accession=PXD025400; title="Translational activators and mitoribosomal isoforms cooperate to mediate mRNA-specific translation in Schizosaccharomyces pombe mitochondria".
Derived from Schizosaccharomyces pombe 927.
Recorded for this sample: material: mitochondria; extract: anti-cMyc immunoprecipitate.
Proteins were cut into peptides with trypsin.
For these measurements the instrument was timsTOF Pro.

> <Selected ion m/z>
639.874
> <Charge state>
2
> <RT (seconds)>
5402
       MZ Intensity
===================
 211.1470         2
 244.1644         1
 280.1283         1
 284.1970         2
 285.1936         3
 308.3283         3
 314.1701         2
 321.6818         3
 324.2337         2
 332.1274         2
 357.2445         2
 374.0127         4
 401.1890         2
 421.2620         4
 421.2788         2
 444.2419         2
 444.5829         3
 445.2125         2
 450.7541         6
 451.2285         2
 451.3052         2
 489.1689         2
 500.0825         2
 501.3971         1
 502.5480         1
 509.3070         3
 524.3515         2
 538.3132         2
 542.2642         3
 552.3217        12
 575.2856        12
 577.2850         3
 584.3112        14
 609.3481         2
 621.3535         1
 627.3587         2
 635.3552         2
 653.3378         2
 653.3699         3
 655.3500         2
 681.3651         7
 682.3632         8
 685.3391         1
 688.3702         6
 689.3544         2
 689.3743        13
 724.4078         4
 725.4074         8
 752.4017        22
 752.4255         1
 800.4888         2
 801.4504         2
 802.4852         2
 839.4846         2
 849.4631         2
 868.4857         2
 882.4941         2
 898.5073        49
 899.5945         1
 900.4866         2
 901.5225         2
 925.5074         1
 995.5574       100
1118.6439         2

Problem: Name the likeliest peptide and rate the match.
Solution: GILPPILMEAPK
Chance of being right: 99%

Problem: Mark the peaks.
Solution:
y2 244.1644
b3 284.1970
internal-MEA 332.1274
internal-ILPP 421.2788
y4 444.2419
internal-LMEA 445.2125
internal-PPILM 552.3217
y5 575.2856
internal-PILME 584.3112
internal-PILMEA 655.3500
internal-PPILME 681.3651
y6 688.3702
y7 801.4504
y8 898.5073
y9 995.5574

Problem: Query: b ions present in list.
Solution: b3.

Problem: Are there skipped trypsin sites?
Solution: None present.

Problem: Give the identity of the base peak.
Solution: mz=995.5574; ion=y9; description=the last 9 residues (PPILMEAPK), charge 1+

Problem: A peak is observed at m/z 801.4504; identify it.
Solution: It is y7 at m/z 801.4504: the last 7 residues (ILMEAPK), charge 1+.